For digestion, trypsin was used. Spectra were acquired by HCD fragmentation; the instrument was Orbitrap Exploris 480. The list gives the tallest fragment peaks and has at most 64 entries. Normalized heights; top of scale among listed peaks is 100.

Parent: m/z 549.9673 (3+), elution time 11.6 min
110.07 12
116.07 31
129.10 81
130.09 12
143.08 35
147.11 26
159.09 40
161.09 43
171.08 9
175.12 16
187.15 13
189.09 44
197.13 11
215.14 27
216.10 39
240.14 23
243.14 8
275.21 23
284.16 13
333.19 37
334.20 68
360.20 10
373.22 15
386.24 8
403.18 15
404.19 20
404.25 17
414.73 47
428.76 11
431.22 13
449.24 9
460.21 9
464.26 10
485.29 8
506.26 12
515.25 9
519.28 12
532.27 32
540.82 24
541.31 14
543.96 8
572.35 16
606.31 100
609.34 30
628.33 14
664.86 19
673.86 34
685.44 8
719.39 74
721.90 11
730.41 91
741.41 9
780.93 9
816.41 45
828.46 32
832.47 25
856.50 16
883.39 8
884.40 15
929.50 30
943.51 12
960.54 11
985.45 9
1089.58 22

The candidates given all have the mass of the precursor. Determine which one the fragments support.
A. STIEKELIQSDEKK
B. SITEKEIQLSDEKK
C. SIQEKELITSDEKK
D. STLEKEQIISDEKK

It's D: STLEKEQIISDEKK.

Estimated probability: 0.99
Annotation: 129.10 is y1-H2O, 130.09 is y1-NH3, 147.11 is y1, 161.09 is a2, 171.08 is b2-H2O, 187.15 is internal TL-CO, 189.09 is b2, 197.13 is internal TL-H2O, 215.14 is internal TL, 275.21 is y2, 284.16 is b3-H2O, 360.20 is y6++, 386.24 is y3-H2O, 404.25 is y3, 431.22 is b4, 460.21 is internal SDEK, 519.28 is y4, 543.96 is precursor-H2O+++, 606.31 is y5, 609.34 is y10++, 664.86 is y11-H2O++, 673.86 is y11++, 719.39 is y6, 721.90 is y12-NH3++, 730.41 is y12++, 780.93 is y13++, 816.41 is b7, 832.47 is y7, 929.50 is b8, 943.51 is y8-NH3, 960.54 is y8, 1089.58 is y9
Probably co-isolated: ELGNLAKPTR (2+), giving 175.12 is y1, 243.14 is b2, 373.22 is y3, 572.35 is y5, 685.44 is y6, 856.50 is y8